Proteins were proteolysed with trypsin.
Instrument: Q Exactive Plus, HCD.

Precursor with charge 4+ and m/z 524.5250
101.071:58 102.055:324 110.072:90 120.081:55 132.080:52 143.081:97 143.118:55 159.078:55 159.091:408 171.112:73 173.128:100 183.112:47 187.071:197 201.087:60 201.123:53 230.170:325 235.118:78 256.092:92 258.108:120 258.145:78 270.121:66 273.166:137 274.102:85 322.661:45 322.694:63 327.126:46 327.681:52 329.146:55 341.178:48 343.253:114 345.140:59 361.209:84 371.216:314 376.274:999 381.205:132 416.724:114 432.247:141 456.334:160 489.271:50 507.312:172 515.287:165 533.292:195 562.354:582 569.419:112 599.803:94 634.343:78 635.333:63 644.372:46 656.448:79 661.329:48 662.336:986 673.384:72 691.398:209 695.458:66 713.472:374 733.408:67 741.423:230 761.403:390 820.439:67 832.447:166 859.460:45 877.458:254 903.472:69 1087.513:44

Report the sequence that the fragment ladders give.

Neutral mass 2094.071 Da (precursor m/z 524.5250, 4+).

y series, C-terminal end first, starting from the mass of water plus a proton (19.018):
y1 376.274: +357.256 = K(+229.16)
y2 562.354: +186.080 = W
y3 691.398: +129.044 = E
y4 820.439: +129.041 = E
y5 877.458: +57.019 = G
Intact peptide (MH+) less the final y ion: 1217.62 = an unread stretch

For the b series, read from the N-terminus and start from a proton (1.007):
b1 361.209: +360.202 = M with the terminal +229.16
b2 432.247: +71.038 = A
b3 533.292: +101.045 = T
b4 662.336: +129.044 = E
b5 761.403: +99.067 = V
b6 832.447: +71.044 = A
b7 903.472: +71.025 = A

Joining the ladders at b 903.472 and y 877.458: 315.16 = an unread stretch

So far the sequence reads (+229.16)-MATEVAA<gap 315.16>GEEWK(+229.16), with masses in place of the unread parts.

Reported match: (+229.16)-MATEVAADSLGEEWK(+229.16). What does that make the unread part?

DSL accounts for the 315.16 gap (calc. 315.143).
The whole peptide comes to 2094.071 Da, against 2094.071 measured.

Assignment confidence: near certain, 99%
Explained peaks: imm(E) 102.055; internal AA 143.081; internal VA-28 143.118; internal AD-28 159.078; imm(W) 159.091; internal VA 171.112; internal SL-28 173.128; internal SL-18 183.112; internal AD 187.071; internal SL 201.123; tag ion 230.170; internal ADS-18 256.092; internal AAD 258.108; internal SLG 258.145; y2-17^2+ 273.166; internal ADS 274.102; internal AADS 345.140; b1 361.209; y1 376.274; b2 432.247; b3-18 515.287; b3 533.292; y2 562.354; a4 634.343; b4 662.336; y3-18 673.384; y3 691.398; a5 733.408; b5 761.403; y4 820.439; b6 832.447; y5 877.458; b7 903.472